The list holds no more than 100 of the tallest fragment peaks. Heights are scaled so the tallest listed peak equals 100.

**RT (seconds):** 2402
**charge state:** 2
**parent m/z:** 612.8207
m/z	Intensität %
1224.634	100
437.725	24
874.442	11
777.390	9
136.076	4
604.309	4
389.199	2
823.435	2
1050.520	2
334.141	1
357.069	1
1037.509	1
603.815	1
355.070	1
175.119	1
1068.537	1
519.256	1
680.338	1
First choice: RTSETNTLFR
ID confidence: 60%
Precursor neutral mass: 1223.627 Da
Peak labels:
  175.12 y1
  603.82 precursor-18^2
  604.31 precursor-17^2
  1050.52 b9
  1068.54 y9
  1224.63 precursor
Probably co-isolated: STYPPSGPTYR/2 at m/z 613.30, with y6 680.34, y7 777.39, y8 874.44, y9 1037.51

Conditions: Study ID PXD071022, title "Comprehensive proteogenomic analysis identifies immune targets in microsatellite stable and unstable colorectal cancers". The sample is from Homo sapiens. Sample details: material: primary tumor tissue (colon); clinical group: colorectal adenocarcinoma; extract: HLA class I peptides (W6/32 immunoprecipitation). Take into account that no protease digestion was applied to these peptides. The experiment used Orbitrap Ascend as its mass spectrometer.